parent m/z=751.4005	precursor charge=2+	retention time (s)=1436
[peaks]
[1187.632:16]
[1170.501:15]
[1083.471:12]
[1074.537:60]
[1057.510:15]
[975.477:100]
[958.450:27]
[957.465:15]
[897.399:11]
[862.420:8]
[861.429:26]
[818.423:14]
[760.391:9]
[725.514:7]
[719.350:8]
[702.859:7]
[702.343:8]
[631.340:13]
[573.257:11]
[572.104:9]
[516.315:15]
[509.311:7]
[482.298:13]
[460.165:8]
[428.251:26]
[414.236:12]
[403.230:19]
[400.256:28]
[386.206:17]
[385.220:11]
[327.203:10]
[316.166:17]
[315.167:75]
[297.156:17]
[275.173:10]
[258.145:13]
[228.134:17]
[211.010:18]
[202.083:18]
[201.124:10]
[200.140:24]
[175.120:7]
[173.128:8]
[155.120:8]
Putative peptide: LSNLVNTEDIQQK, probability 99%
Mods: none
Formula: C63H108N18O24
Calculated mass: 1500.7784 Da
Error: +5.4 ppm
Bonds covered: 10 of 12
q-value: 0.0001
Observed mass: 1500.786 Da
Residues the ladder does not order: L1-S2, Q12-K13
Assigned peaks: a2 at 173.128; NL-CO internal at 200.140; b2 at 201.124; SN internal at 202.083; NL internal at 228.134; y2-NH3 at 258.145; y2 at 275.173; b3-H2O at 297.156; b3 at 315.167; NLV internal at 327.203; y3-H2O at 385.220; y3-NH3 at 386.206; a4 at 400.256; y3 at 403.230; SNLV internal at 414.236; b4 at 428.251; NTED internal at 460.165; b5-H2O at 509.311; y4 at 516.315; y5 at 631.340; y6 at 760.391; y7 at 861.429; y8-H2O at 957.465; y8-NH3 at 958.450; y8 at 975.477; y9-NH3 at 1057.510; y9 at 1074.537; y10 at 1187.632

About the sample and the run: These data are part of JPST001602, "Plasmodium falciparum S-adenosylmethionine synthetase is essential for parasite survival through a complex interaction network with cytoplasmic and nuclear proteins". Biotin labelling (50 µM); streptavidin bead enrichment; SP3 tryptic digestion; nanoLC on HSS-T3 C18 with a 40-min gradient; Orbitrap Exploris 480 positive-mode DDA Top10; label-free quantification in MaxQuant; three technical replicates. Recorded for this sample: organism: Plasmodium falciparum; strain: NF54; extract: streptavidin pull-down of biotinylated proteins; method: nanoLC-MS/MS Orbitrap Exploris 480 DDA positive mode. Proteolysis was carried out with trypsin. Tandem mass spectra were obtained by HCD.